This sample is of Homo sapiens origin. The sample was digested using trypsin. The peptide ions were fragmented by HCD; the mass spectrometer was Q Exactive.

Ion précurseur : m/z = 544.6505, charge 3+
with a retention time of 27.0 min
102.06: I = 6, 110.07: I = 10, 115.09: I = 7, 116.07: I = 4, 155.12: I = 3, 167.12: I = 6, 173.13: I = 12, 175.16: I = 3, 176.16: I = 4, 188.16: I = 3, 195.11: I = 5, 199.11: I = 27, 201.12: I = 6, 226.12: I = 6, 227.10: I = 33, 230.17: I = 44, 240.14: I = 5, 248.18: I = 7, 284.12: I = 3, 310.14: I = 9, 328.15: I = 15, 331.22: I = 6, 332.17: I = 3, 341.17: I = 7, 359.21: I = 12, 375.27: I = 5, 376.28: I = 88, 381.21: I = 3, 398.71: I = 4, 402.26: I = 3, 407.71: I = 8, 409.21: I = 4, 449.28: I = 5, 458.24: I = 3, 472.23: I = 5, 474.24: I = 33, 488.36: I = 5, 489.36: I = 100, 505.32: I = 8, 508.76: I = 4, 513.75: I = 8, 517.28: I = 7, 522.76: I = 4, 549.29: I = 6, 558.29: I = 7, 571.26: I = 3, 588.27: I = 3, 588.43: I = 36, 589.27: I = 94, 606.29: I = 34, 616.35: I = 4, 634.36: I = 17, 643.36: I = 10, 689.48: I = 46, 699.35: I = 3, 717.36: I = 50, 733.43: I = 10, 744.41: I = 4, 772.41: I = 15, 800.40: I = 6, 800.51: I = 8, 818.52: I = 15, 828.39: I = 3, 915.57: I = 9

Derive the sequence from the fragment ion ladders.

The neutral mass calculated from the precursor m/z 544.6505 and charge 3+ is 1630.930 Da.

y ions read from the C-terminal end; the starting point is water plus a proton (19.018):
y1 376.28: +357.26 = K(+229.16)
y2 489.36: +113.08 = L/I
y3 588.43: +99.07 = V
y4 689.48: +101.05 = T
y5 818.52: +129.04 = E
y6 915.57: +97.05 = P
Difference between MH+ and the last y ion: 716.37 = a stretch of undetermined residues

Reading, N- to C-terminus: [gap 716.37]PETVLK(tmt) (unresolved stretches are given as masses). Leu and Ile weigh the same, so both are written L.

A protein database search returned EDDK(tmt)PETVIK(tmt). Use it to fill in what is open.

EDDK(tmt) weighs 716.354, for the gap of 716.37.
The peptide's calculated mass is 1630.918 Da.

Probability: 0.90
Matched peaks: 489.36 is y2, 376.28 is y1, 717.36 is b4, 689.48 is y4, 230.17 is intact tag, 588.43 is y3, 227.10 is internal-PE, 199.11 is internal-PE-CO, 818.52 is y5, 328.15 is internal-PET, 173.13 is internal-TV-CO, 310.14 is internal-PET-H2O, 915.57 is y6, 800.51 is y5-H2O, 407.71 is b5++, 513.75 is b7-H2O++, 102.06 is a1, 201.12 is internal-TV, 449.28 is y6-H2O++, 472.23 is b6++, 522.76 is b7++, 398.71 is b5-H2O++, 699.35 is b4-H2O